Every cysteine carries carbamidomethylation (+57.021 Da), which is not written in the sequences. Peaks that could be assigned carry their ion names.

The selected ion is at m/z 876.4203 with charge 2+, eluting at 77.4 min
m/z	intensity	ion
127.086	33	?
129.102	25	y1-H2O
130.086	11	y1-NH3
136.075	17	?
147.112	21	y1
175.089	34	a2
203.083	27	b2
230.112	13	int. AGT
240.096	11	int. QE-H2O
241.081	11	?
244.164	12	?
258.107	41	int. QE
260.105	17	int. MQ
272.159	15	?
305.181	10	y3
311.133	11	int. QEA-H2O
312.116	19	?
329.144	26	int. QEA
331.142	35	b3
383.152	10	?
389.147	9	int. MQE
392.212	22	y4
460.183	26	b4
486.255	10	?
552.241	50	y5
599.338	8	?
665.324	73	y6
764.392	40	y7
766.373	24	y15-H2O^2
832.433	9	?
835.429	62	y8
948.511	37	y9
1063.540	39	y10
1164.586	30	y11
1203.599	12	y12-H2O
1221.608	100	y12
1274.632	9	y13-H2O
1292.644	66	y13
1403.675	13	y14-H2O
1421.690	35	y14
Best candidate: AMQEAGTDIAVLCSSAK (prob. 99%)
PTMs: only the fixed ones
Formula: C71H122N20O27S2
Calculated monoisotopic mass: 1750.8230 Da
Error: +1.8 ppm
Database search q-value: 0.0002
Measured neutral mass: 1750.826 Da
Order taken from the database: A1-M2, S15-A16

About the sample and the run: Sample conditions: organism: Homo sapiens; material: dental calculus (archaeological). Digestion protease: trypsin. Recorded with HCD fragmentation (instrument: Q Exactive Plus).